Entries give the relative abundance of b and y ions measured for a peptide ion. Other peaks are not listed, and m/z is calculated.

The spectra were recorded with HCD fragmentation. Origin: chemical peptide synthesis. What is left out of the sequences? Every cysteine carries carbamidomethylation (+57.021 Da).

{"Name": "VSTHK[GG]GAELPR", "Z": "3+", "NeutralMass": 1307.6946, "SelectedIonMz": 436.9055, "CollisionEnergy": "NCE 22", "mz": [187.108, 272.172, 334.180, 362.690, 385.256, 398.209, 442.751, 462.730, 511.281, 514.298, 519.272, 561.804, 585.336, 605.320, 642.357, 884.495], "intensity": [6, 5, 3, 2, 6, 7, 7, 4, 6, 9, 3, 36, 4, 100, 7, 2], "ann": ["b(2)+", "y(2)+", "b(5)++", "b(6)++", "y(3)+", "b(7)++", "y(7)++", "b(8)++", "y(8)++", "y(4)+", "b(9)++", "y(9)++", "y(5)+", "y(10)++", "y(6)+", "y(7)+"]}

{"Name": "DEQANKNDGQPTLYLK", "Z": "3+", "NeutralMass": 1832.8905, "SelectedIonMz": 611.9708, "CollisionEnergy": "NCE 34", "mz": [147.113, 245.077, 260.197, 367.726, 373.135, 423.260, 444.173, 458.194, 486.704, 536.344, 558.215, 637.392, 638.848, 695.870, 731.388, 734.445, 795.418, 800.353, 915.380, 919.525, 972.402, 1034.552, 1100.460, 1148.595], "intensity": [18, 30, 15, 33, 13, 19, 7, 2, 4, 13, 2, 16, 5, 3, 5, 100, 3, 3, 4, 7, 7, 5, 2, 7], "ann": ["y(1)+", "b(2)+", "y(2)+", "y(6)++", "b(3)+", "y(3)+", "b(4)+", "b(8)++", "b(9)++", "y(4)+", "b(5)+", "y(5)+", "y(11)++", "y(12)++", "y(13)++", "y(6)+", "y(14)++", "b(7)+", "b(8)+", "y(8)+", "b(9)+", "y(9)+", "b(10)+", "y(10)+"]}

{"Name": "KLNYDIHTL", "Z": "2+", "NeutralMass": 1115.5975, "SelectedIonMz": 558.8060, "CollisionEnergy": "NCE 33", "mz": [132.102, 233.150, 242.186, 370.208, 442.735, 483.293, 493.259, 519.293, 634.320, 747.404, 761.383, 875.426, 884.462, 988.510], "intensity": [23, 46, 18, 65, 56, 21, 46, 5, 58, 100, 9, 51, 32, 35], "ann": ["y(1)+", "y(2)+", "b(2)+", "y(3)+", "b(7)++", "y(4)+", "b(8)++", "b(4)+", "b(5)+", "b(6)+", "y(6)+", "y(7)+", "b(7)+", "y(8)+"]}

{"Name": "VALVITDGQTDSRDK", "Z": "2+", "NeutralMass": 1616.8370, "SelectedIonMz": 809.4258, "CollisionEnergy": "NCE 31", "mz": [147.113, 171.113, 262.140, 284.197, 383.265, 496.349, 505.273, 561.755, 618.297, 620.300, 667.831, 721.348, 724.373, 759.892, 849.406, 906.428, 1021.454, 1122.502, 1235.586, 1334.655, 1471.739], "intensity": [4, 29, 2, 100, 63, 12, 26, 10, 17, 4, 28, 11, 27, 16, 4, 61, 40, 98, 80, 25, 3], "ann": ["y(1)+", "b(2)+", "y(2)+", "b(3)+", "b(4)+", "b(5)+", "y(4)+", "y(10)++", "y(11)++", "y(5)+", "y(12)++", "y(6)+", "y(13)++", "y(14)++", "y(7)+", "y(8)+", "y(9)+", "y(10)+", "y(11)+", "y(12)+", "b(14)+"]}